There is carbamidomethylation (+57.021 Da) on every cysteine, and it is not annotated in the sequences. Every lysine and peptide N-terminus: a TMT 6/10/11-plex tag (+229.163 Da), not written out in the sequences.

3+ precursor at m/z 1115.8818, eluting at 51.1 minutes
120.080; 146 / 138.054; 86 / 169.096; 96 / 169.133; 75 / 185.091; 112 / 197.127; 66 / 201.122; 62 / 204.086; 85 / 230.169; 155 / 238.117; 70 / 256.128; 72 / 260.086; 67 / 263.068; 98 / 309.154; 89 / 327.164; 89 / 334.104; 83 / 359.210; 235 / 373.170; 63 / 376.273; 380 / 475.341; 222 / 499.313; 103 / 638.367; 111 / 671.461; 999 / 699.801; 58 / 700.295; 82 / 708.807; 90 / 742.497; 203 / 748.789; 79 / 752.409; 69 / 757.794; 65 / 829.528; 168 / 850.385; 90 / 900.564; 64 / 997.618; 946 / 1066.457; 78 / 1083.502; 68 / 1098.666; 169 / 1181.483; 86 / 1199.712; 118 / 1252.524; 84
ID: EPS[Phospho]LNTDDAM[Oxidation]DILSGDFTTPASAPVVK
Confidence: firm, 98%
Other possibilities: none
Modified residues: phosphorylation on S3 and oxidation on M10 | Chemical formula: C136[13C]8H232N31[15N]2O53PS | Theoretical neutral mass: 3344.6141 Da | Error: +2.8 ppm | Explained intensity: 88% | Observed mass: 3344.624 Da | Order not fixed by the main ion series: P2-N5, T6-D7, M10-F17, P24-V25
Annotated peaks: y1+ 376.273, y2+ 475.341, y4+ 671.461, y5+ 742.497, y6+ 829.528, y7+ 900.564, y8+ 997.618, y8++ 499.313, y9+ 1098.666, y10+ 1199.712, b1+ 359.210, b5+ 850.385, b7+ 1066.457, b8+ 1181.483, b9+ 1252.524, b4-H3PO4+ 638.367, b5-H3PO4+ 752.409, b8-H3PO4+ 1083.502, int(PA) 169.096, int(PV-CO) 169.133, int(PV) 197.127, int(LS) 201.122, int(PAS-H2O) 238.117, int(PAS) 256.128, int(SGD) 260.086, int(M[Oxidation]D) 263.068, int(PASA) 327.164, int(DAM[Oxidation]) 334.104, int(LSGD) 373.170, imm(F) 120.080, cleaved tag 230.169

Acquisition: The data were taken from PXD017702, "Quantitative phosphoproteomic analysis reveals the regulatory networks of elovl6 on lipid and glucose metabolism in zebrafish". Derived from Danio rerio. Recorded for this sample: material: liver; extract: IMAC phosphopeptide enrichment; tmt mix: wild type and elovl6 knockout livers. Proteolytic enzyme: trypsin. Instrument: Q Exactive Plus, HCD.